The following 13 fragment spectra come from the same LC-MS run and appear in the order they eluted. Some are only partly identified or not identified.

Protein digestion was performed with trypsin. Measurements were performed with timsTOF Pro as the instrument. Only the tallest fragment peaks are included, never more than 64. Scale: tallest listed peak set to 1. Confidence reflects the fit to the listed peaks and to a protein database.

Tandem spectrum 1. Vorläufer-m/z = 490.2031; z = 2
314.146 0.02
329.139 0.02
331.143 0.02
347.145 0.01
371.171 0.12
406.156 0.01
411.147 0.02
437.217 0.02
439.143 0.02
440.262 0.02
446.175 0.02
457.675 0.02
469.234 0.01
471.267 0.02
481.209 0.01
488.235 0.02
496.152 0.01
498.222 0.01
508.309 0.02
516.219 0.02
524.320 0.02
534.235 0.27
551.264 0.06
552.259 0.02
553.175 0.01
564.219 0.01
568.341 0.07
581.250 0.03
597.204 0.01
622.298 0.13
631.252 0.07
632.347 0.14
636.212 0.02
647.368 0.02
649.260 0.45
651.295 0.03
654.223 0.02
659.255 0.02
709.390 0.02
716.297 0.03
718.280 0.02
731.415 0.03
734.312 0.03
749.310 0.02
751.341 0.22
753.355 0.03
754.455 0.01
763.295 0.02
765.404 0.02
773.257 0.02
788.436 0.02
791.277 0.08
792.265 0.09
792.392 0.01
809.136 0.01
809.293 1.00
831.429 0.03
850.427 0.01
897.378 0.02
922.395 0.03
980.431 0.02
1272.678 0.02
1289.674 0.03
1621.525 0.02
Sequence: unknown

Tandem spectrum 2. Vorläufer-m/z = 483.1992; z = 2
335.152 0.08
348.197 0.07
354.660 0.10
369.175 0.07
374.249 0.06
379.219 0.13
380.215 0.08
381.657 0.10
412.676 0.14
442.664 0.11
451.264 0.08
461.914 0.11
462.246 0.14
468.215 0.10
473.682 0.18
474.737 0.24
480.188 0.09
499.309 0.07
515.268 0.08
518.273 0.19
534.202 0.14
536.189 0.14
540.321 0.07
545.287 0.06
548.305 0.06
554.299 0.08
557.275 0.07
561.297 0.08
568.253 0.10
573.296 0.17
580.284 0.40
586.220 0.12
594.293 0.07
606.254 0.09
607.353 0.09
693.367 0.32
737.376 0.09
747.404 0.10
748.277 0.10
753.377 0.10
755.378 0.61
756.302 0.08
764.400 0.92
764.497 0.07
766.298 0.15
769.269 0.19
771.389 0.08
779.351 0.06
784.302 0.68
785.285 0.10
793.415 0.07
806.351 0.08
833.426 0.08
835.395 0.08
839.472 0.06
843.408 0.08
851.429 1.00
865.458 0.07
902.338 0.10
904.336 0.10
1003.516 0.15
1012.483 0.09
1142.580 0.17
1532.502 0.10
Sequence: AQSC[+57.0215]SPC[+57.0215]R
Confidence in the match: unlikely, 30%
Annotated peaks: y2 335.152, b5 534.202, y6-H2O 748.277, y6 766.298

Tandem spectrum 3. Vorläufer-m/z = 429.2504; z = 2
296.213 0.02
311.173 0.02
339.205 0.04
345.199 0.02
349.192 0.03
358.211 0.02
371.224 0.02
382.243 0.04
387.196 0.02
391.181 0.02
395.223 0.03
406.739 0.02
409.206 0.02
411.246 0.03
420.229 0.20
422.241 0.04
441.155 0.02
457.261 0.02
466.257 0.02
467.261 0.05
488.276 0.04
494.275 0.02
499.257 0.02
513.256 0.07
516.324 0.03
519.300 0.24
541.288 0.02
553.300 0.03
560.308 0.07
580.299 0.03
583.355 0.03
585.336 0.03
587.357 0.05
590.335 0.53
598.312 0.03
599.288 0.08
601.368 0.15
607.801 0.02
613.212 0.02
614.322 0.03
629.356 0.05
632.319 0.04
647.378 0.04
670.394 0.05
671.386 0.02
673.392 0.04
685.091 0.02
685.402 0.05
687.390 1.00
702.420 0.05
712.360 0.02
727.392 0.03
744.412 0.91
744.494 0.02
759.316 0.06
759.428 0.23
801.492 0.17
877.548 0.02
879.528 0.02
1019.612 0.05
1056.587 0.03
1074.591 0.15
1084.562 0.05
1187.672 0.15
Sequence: no reliable match

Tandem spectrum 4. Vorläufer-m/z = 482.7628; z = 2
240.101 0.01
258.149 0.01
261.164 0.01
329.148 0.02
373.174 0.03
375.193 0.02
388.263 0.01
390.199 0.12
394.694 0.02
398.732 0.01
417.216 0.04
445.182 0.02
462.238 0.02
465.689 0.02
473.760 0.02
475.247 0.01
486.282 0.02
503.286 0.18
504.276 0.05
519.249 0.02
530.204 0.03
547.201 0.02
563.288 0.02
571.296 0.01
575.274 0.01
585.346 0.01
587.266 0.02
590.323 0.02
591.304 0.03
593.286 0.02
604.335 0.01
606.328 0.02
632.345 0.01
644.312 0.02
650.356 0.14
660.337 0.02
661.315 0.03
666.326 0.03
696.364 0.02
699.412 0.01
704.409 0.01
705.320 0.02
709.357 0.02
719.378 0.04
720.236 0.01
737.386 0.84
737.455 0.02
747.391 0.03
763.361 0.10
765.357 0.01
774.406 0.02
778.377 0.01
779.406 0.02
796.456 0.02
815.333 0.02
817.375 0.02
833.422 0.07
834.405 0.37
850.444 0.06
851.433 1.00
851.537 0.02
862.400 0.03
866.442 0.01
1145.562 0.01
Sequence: LGSGFKAER
Confidence in the match: unlikely, 30%
Annotated peaks: b3 258.149, y3 375.193, y8-H2O²⁺ 417.216, b5 462.238, precursor-H2O²⁺ 473.760, y4 503.286, b6 590.323, y5-H2O 632.345, y5 650.356, y8-H2O 833.422, y8-NH3 834.405, y8 851.433

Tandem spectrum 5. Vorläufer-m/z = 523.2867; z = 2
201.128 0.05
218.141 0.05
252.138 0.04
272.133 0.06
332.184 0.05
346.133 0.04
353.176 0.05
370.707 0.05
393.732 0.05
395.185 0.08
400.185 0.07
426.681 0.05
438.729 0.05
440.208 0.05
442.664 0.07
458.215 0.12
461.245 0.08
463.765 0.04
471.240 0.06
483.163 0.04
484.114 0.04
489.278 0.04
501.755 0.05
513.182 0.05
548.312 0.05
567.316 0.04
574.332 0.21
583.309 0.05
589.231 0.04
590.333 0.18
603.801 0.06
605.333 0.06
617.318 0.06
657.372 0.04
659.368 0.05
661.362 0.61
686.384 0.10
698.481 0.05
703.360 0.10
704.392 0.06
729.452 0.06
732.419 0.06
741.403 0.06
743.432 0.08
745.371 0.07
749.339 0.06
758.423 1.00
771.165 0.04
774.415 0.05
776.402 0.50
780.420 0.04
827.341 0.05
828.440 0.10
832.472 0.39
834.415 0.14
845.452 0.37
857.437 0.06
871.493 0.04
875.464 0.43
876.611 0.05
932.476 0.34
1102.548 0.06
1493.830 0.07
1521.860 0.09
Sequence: GIVDSITGQR
Confidence in the match: probable, 95%
Modifications: none
Cleavages seen: 6 of 9
Annotated peaks: y4 461.245, b6-H2O 567.316, y5 574.332, y6 661.362, b7 686.384, y7 776.402, y8-H2O 857.437, y8 875.464

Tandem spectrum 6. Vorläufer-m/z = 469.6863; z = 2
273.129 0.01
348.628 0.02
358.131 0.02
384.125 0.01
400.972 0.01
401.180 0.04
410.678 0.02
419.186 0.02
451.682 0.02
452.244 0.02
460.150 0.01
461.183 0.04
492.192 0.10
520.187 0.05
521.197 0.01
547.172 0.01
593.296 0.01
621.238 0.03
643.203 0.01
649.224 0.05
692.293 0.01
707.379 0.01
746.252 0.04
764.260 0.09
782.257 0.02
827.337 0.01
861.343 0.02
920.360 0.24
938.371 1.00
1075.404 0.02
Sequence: not identified

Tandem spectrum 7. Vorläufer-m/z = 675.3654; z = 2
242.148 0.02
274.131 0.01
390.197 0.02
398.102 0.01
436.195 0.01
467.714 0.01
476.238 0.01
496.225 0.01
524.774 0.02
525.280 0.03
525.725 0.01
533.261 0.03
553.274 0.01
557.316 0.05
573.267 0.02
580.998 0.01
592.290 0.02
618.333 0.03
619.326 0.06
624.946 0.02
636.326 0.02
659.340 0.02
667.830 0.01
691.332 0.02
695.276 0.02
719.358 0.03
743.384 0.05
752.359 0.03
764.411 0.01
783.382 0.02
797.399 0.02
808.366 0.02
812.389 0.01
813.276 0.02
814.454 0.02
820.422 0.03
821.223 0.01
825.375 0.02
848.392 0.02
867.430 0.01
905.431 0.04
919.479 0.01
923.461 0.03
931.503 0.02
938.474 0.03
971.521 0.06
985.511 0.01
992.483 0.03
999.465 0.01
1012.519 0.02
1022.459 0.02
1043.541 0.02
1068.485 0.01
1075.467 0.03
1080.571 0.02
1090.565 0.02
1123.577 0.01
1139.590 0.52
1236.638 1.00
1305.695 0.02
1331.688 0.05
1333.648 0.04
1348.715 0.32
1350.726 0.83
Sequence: unidentified

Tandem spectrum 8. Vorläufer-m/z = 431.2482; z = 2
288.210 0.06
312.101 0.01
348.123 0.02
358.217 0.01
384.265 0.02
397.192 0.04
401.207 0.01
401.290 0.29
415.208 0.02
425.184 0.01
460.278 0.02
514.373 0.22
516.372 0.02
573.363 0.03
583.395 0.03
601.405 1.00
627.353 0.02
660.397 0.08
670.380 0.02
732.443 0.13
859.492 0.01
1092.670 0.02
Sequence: [+42.0106]-M[+15.9949]ASILLR
Confidence in the match: possible, 60%
Annotated peaks: b3 348.123, y3-NH3 384.265, y3 401.290, y4 514.373, y5-H2O 583.395, y5 601.405

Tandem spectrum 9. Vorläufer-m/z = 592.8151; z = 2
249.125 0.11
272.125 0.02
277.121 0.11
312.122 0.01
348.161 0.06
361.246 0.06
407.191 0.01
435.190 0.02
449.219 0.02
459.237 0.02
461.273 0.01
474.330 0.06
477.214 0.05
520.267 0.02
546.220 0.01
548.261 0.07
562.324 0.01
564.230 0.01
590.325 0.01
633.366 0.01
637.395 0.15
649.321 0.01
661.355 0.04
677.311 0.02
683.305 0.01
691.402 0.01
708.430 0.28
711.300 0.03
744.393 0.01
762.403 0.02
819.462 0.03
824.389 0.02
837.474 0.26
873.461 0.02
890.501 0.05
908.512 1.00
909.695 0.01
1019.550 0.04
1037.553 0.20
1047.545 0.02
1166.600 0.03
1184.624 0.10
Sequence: unassigned

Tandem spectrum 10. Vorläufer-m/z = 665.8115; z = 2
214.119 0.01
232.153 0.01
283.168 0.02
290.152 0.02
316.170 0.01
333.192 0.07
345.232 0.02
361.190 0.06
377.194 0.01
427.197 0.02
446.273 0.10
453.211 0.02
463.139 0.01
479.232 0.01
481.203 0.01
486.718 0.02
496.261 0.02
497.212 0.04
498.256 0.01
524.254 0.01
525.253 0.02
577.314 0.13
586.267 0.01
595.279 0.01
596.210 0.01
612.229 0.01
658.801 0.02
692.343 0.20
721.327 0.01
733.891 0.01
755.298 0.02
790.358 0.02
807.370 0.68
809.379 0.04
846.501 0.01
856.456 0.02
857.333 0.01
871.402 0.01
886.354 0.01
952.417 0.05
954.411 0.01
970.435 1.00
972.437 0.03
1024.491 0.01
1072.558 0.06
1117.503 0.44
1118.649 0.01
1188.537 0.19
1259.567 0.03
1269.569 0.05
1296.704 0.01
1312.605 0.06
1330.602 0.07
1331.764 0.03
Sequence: AAAFLC[+57.0215]C[+57.0215]SFQR
Confidence in the match: likely, 70%
Annotated peaks: b3 214.119, AAF internal 290.152, a4 333.192, b4 361.190, y9-NH3²⁺ 586.267, y6 857.333, y7-H2O 952.417, y7 970.435, y8 1117.503, y9 1188.537, y10 1259.567

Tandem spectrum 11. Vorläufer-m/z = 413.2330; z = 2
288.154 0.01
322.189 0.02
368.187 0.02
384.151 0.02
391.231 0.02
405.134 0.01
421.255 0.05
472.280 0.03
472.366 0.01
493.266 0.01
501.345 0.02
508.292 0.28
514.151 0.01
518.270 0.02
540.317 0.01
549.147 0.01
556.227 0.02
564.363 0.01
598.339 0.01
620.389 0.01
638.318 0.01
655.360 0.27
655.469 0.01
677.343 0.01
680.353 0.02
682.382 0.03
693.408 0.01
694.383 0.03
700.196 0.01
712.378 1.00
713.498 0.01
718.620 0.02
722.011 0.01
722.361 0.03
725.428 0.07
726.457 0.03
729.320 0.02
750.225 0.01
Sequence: LGFSFVR
Confidence in the match: possible, 40%
Could also be: IGFSFVR (possible, 40%)
Annotated peaks (first sequence): y3 421.255, y4 508.292, y5-NH3 638.318, y5 655.360, y6 712.378

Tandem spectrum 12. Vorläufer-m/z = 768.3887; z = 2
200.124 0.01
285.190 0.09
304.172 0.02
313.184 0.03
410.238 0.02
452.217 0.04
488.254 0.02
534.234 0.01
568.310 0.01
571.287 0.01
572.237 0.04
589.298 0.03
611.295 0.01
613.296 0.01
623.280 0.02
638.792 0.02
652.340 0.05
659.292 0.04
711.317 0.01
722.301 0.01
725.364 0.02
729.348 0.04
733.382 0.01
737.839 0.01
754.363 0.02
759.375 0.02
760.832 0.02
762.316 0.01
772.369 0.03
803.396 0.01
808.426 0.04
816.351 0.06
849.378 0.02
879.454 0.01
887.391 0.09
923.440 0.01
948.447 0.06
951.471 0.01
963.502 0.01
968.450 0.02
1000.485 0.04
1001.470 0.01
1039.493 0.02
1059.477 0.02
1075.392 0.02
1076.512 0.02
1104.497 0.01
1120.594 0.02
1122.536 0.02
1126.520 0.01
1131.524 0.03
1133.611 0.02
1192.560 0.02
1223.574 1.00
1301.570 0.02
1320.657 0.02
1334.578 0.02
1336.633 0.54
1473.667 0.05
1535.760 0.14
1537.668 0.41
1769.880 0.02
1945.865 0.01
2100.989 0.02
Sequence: none found

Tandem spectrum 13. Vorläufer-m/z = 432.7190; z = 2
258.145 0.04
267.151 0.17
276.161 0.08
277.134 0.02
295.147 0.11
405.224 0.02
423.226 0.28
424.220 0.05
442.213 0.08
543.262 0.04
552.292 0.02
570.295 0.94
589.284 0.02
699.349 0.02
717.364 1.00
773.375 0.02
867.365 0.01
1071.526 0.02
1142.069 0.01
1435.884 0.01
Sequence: no peptide assigned